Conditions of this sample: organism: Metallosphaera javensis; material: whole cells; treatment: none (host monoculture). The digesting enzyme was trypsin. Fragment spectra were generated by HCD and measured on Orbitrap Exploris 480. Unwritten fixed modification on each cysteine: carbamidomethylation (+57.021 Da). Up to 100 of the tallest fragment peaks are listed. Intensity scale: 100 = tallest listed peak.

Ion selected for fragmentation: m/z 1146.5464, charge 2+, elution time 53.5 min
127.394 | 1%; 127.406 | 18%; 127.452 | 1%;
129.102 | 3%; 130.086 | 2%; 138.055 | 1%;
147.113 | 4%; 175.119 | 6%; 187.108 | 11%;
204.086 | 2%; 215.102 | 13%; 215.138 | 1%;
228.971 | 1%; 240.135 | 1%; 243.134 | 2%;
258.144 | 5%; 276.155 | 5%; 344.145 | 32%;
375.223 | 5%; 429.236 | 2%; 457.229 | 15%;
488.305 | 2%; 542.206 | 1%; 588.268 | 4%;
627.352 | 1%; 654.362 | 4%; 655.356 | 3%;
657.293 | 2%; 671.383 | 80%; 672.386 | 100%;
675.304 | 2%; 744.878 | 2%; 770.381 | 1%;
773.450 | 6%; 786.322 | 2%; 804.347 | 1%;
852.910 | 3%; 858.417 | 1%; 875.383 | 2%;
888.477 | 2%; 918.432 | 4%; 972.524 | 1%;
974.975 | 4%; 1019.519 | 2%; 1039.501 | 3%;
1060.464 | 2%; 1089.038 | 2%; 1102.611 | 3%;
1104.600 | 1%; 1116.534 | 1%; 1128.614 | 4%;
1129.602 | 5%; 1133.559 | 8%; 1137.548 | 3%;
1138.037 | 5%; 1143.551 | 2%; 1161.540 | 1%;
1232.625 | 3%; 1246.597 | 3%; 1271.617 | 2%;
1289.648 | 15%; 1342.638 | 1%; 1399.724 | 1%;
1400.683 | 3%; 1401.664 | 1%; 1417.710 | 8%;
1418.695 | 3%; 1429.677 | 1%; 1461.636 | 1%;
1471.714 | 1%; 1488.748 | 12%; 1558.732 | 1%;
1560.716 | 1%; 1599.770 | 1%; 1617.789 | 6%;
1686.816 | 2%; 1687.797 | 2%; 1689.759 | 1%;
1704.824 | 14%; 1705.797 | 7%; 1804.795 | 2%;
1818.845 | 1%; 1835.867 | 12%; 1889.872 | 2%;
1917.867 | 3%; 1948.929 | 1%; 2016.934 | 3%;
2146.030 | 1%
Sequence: DVEIMSEAQGVNMDREIVEK (prob. 99%)
Formula: C94H158N26O36S2
Matched intensity: 48%
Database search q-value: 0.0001
Residues the ladder does not order: R15-E16
Fragment ions: y1 at 147.113, y2 at 276.155, y3 at 375.223, y4 at 488.305, y6 at 773.450, y7 at 888.477, y8 at 1019.519, y9 at 1133.559, y10 at 1232.625, y11 at 1289.648, y12 at 1417.710, y13 at 1488.748, y13++ at 744.878, y14 at 1617.789, y15 at 1704.824, y15++ at 852.910, y16 at 1835.867, y16++ at 918.432, y17 at 1948.929, y17++ at 974.975, y18++ at 1039.501, y19++ at 1089.038, b2 at 215.102, b3 at 344.145, b4 at 457.229, b5 at 588.268, b6 at 675.304, b7 at 804.347, b8 at 875.383, b10 at 1060.464, b16 at 1804.795, b17 at 1917.867, b18 at 2016.934, y1-H2O at 129.102, y1-NH3 at 130.086, y2-H2O at 258.144, y9-NH3 at 1116.534, y12-NH3 at 1400.683, y13-NH3 at 1471.714, y14-H2O at 1599.770, y15-H2O at 1686.816, y15-NH3 at 1687.797, y16-NH3 at 1818.845, b6-H2O at 657.293, a2 at 187.108, a4 at 429.236, a17 at 1889.872, precursor-H2O++ at 1137.548, precursor-NH3++ at 1138.037, internal-EI-CO at 215.138, internal-EI at 243.134